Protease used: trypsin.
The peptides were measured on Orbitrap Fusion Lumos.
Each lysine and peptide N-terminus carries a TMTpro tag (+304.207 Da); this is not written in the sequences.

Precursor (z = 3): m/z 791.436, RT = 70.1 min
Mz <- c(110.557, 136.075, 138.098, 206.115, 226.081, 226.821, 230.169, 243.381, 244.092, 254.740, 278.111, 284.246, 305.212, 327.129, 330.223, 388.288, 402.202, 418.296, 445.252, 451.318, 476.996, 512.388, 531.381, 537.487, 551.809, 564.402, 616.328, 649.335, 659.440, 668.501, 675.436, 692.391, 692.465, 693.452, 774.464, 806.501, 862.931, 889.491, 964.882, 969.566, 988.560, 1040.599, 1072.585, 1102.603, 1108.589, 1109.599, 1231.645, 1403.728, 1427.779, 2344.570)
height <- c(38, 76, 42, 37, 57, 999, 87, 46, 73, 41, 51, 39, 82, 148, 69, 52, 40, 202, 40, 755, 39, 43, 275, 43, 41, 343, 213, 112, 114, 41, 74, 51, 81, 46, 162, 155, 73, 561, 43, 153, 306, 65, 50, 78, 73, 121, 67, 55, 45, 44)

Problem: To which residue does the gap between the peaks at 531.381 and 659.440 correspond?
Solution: The residue mass of glutamine (Q) is 128.059, which matches the gap of 128.059.

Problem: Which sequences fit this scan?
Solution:
- LIQDDVNETAYNQIK, probability 99%

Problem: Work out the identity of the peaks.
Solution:
- 136.075: Imm-Y
- 244.092: int. QD
- 278.111: int. YN
- 305.212: tag ion
- 418.296: b1
- 451.318: y1
- 531.381: b2
- 564.402: y2
- 659.440: b3
- 675.436: y3-NH3
- 692.465: y3
- 774.464: b4
- 806.501: y4
- 889.491: b5
- 969.566: y5
- 988.560: b6
- 1040.599: y6
- 1102.603: b7
- 1231.645: b8
- 1403.728: b10

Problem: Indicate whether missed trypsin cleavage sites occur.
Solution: It has none.

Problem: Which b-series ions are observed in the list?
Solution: b1, b2, b3, b4, b5, b6, b7, b8 and b10.

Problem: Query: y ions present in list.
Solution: y1, y2, y3, y4, y5 and y6.

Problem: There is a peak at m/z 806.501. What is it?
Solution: That peak, m/z 806.501, is y4: the last 4 residues (NQIK), charge 1+.